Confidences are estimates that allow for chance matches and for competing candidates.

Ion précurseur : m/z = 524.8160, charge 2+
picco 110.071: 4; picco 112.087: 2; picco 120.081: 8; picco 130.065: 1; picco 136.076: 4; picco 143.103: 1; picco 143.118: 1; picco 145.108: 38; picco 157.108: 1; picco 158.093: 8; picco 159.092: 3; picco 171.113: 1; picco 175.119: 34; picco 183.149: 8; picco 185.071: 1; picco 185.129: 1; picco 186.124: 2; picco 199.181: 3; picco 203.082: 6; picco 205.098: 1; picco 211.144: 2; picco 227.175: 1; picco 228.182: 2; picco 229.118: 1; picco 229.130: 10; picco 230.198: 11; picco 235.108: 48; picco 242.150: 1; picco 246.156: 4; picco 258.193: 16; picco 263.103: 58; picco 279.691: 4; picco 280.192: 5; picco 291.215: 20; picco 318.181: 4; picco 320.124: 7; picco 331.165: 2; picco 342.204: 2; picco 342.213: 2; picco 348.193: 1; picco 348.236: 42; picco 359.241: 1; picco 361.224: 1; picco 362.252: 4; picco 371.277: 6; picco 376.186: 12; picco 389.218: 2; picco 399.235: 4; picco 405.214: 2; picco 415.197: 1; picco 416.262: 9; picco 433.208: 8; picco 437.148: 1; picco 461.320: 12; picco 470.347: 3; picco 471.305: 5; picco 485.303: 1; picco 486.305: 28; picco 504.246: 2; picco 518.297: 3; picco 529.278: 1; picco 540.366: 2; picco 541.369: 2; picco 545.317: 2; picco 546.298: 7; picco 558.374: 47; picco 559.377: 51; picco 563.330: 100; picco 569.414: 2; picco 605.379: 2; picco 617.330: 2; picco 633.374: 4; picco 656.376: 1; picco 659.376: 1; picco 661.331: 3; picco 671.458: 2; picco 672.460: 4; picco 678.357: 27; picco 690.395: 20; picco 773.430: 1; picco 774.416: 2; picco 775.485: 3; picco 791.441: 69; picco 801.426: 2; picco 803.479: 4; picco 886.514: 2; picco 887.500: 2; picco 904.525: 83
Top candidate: (itraq4)-LIDFGLAR
Probability correct: 90%
Competing matches: (itraq4)-ILDFGLAR - 5%
Elemental formula: C46[13C]3H81N12[15N]O12
Calculated mass: 1047.6199 Da
Precursor error: -2.3 ppm
Fragment annotation, taking the likeliest candidate: y1 175.12, y2 246.16, y3 359.24, y4 416.26, y5 563.33, y6 678.36, y7 791.44, b1 258.19, b2 371.28, b3 486.31, b4 633.37, b5 690.40, b6 803.48, y1-H2O 157.11, y1-NH3 158.09, y2-NH3 229.13, y3-NH3 342.21, y4-NH3 399.24, y5-NH3 546.30, y6-NH3 661.33, y6-NH3²⁺ 331.17, y7-H2O 773.43, y7-NH3 774.42, a1 230.20, a4 605.38, a6 775.49, internal GL-CO 143.12, internal GL 171.11, internal LA 185.13, internal FG 205.10, internal ID 229.12, internal DF-CO 235.11, internal GLA 242.15, internal DF 263.10, internal FGL 318.18, internal DFG 320.12, internal IDF 376.19, internal FGLA 389.22, internal IDFG 433.21, imm(R-NH3) 112.09, imm(F) 120.08, intact tag 145.11

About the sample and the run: Species of origin: Mus musculus. enzyme=trypsin. Data were collected on Q Exactive.